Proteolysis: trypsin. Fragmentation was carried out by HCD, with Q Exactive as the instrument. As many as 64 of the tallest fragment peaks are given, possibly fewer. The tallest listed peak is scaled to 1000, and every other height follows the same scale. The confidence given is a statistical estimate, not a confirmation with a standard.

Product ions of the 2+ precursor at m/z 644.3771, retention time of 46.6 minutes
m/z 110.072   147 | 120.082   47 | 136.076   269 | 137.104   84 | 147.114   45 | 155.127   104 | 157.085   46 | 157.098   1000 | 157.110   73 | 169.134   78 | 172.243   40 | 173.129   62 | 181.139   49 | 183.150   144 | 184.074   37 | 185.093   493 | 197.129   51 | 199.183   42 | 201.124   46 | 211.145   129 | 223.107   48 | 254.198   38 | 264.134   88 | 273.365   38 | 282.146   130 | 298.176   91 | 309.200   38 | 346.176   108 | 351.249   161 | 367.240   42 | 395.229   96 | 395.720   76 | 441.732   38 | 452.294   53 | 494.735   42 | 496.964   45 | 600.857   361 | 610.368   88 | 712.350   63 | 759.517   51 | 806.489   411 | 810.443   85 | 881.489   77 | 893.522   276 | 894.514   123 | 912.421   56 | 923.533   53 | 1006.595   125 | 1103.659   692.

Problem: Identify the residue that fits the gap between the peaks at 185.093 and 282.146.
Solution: Difference 97.053, in line with proline (P) (residue mass 97.053).

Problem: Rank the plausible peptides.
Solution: SPPLSPVGTTPVK[+8.0142] (99%)

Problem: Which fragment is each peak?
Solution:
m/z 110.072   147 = none | 120.082   47 = none | 136.076   269 = none | 137.104   84 = none | 147.114   45 = none | 155.127   104 = y1 | 157.085   46 = none | 157.098   1000 = a2 | 157.110   73 = none | 169.134   78 = internal-PV-CO | 172.243   40 = none | 173.129   62 = internal-LS-CO | 181.139   49 = none | 183.150   144 = internal-PL-CO | 184.074   37 = none | 185.093   493 = b2 | 197.129   51 = internal-PV | 199.183   42 = none | 201.124   46 = internal-LS | 211.145   129 = internal-PL | 223.107   48 = none | 254.198   38 = y2 | 264.134   88 = b3-H2O | 273.365   38 = none | 282.146   130 = b3 | 298.176   91 = internal-PLS | 309.200   38 = none | 346.176   108 = none | 351.249   161 = y3 | 367.240   42 = none | 395.229   96 = b4 | 395.720   76 = none | 441.732   38 = none | 452.294   53 = y4 | 494.735   42 = none | 496.964   45 = none | 600.857   361 = y12(2+) | 610.368   88 = y6 | 712.350   63 = none | 759.517   51 = none | 806.489   411 = y8 | 810.443   85 = none | 881.489   77 = none | 893.522   276 = y9 | 894.514   123 = none | 912.421   56 = none | 923.533   53 = none | 1006.595   125 = y10 | 1103.659   692 = y11.

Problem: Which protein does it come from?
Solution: Ashwin (C2orf49, Q9BVC5), residues 189 to 201.

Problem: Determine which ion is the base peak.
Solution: The ion a2 gives the peak at m/z 157.098; it corresponds to the first 2 residues (SP), charge 1+, minus CO.

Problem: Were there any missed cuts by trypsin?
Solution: Missed sites: 0.